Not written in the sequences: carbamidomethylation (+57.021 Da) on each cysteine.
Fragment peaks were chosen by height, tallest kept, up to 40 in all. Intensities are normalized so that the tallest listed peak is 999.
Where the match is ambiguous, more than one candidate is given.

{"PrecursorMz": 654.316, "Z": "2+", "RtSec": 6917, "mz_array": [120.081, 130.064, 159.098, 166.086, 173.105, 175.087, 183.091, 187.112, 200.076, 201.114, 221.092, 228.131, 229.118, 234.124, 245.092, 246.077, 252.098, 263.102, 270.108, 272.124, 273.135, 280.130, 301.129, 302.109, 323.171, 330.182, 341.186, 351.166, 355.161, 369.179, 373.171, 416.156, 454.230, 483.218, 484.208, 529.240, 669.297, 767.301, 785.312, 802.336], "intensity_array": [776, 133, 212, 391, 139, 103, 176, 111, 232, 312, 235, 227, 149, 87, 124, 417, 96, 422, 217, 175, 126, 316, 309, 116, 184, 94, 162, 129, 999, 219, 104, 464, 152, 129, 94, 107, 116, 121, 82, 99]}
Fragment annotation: 166.086 [y1]; 280.130 [y2]; 802.336 [b7]; 263.102 [y2-NH3]; 270.108 [b3-H2O]; 369.179 [b4-H2O]; 483.218 [b5-H2O]; 484.208 [b5-NH3]; 669.297 [b6-H2O]; 785.312 [b7-NH3]; 416.156 [NWD internal]; 529.240 [NWDI internal]; 120.081 [imm F]
Potential peptides:
#1 EASVNWDILNF, 0.90
PTMs: none | Theoretical neutral mass: 1306.6194 Da | Backbone bonds with an ion: 3 of 10 | Precursor neutral mass: 1306.617 Da | Order not fixed by the main ion series: E1-D7

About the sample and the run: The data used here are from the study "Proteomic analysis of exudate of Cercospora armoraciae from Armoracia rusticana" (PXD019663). Sampled organism(s): Cercospora armoraciae. Exudate collected after 20 days on PDA; cold acetone precipitation, urea/SDS solubilisation, DTT/iodoacetamide, filter-aided trypsin digestion; nano-LC C18 120 min gradient on Q Exactive, data-dependent HCD MS/MS, label-free. Experimental condition: material: hyphal exudate droplets; medium: potato dextrose agar; time: 20 days growth. Proteins were proteolysed with trypsin. These spectra were measured on Orbitrap Fusion Lumos.